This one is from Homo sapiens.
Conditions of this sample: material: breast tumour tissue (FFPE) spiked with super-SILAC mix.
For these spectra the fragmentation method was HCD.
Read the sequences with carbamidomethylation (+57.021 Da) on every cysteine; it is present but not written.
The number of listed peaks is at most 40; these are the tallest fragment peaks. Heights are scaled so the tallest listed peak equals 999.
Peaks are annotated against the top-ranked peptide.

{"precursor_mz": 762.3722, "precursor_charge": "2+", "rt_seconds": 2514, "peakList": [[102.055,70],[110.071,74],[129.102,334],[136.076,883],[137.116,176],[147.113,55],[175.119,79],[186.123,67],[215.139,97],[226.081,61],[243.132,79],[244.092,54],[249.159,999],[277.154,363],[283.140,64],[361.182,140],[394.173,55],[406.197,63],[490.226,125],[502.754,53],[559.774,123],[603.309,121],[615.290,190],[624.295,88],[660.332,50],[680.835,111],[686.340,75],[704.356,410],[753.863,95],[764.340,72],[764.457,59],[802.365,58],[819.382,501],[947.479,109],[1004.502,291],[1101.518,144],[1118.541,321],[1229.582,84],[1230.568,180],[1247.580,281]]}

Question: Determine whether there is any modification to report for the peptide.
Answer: Nope.

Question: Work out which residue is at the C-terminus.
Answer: Aspartate (D)

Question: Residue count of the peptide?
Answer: 13 amino acid residues.

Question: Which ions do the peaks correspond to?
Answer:
102.055	imm E
136.076	imm Y
186.123	internal GK
215.139	internal TL
226.081	internal EN-18
243.132	internal LE
244.092	internal EN
249.159	a2
277.154	b2
361.182	y3
406.197	b3
490.226	y4
502.754	y9^2+
559.774	y10^2+
603.309	y5
615.290	y11-18^2+
624.295	y11^2+
660.332	b11^2+
680.835	y12^2+
686.340	y6-18
704.356	y6
753.863	precursor-17^2+
802.365	b7-18
819.382	y7
947.479	y8
1004.502	y9
1101.518	y10-17
1118.541	y10
1229.582	y11-18
1230.568	y11-17
1247.580	y11

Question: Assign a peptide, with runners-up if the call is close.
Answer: YLENGKDTLERAD
Conf.: 99%

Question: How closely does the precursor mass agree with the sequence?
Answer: The error is +2.3 ppm, given a calculated m/z of 762.3705.

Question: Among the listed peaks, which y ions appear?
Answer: y3, y4, y5, y6, y7, y8, y9, y10, y11 and y12.